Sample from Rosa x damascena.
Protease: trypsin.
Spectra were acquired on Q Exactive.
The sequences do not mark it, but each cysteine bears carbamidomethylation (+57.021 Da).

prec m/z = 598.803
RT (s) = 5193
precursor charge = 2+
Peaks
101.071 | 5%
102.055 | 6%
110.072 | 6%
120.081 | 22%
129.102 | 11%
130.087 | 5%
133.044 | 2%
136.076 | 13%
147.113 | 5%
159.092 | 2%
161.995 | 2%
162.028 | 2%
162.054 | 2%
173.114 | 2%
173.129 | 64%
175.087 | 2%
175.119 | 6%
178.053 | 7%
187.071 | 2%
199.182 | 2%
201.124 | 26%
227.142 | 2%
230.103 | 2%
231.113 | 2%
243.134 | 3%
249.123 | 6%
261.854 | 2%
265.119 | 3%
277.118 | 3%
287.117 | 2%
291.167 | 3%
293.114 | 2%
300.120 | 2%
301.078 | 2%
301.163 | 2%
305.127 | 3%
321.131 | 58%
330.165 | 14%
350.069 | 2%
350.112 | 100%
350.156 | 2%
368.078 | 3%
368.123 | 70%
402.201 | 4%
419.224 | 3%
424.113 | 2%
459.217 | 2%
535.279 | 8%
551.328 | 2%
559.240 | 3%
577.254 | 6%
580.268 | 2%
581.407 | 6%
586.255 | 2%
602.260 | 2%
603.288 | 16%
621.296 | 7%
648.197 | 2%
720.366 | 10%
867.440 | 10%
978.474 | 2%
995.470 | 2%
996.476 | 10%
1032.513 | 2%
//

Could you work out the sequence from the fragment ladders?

Converting the precursor at m/z 598.803 (2+) to neutral mass gives 1195.591 Da.

y series, read from the C-terminus, starting from water plus a proton (19.018):
y1 147.113: +128.095 = K
y3 291.167: +144.054 = a mass that would fit G + S
y4 419.224: +128.057 = Q
y ion 621.296: +202.072 = a mass that would fit A + M, or D + S
y ion 720.366: +99.070 = V
y ion 867.440: +147.074 = F
y ion 996.476: +129.036 = E
From the last y ion to the whole peptide (MH+): 200.12 = a mass that would fit L/I + S, or T + V

b ladder (N-terminus first), start = proton (1.007):
b2 201.124: +200.117 = a mass that would fit L/I + S, or T + V
b3 330.165: +129.041 = E

The steps fix <200.117>EFV<202.072>Q<144.054>K, where a mass stands for residues that they leave open.

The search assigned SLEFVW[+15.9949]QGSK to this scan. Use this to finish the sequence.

200.117: SL, 200.116 by calculation
202.072: W[+15.9949], 202.074 by calculation
144.054: GS, 144.053 by calculation
The peptide's calculated mass is 1195.587 Da.

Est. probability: 90%
Annotated peaks: {"147.113": "y1", "291.167": "y3", "419.224": "y4", "621.296": "y5", "720.366": "y6", "867.440": "y7", "996.476": "y8", "201.124": "b2", "330.165": "b3", "129.102": "y1-H2O", "130.087": "y1-NH3", "402.201": "y4-NH3", "603.288": "y5-H2O", "978.474": "y8-H2O", "459.217": "b4-H2O", "173.129": "a2", "101.071": "imm Q", "102.055": "imm E", "120.081": "imm F", "159.092": "imm W"}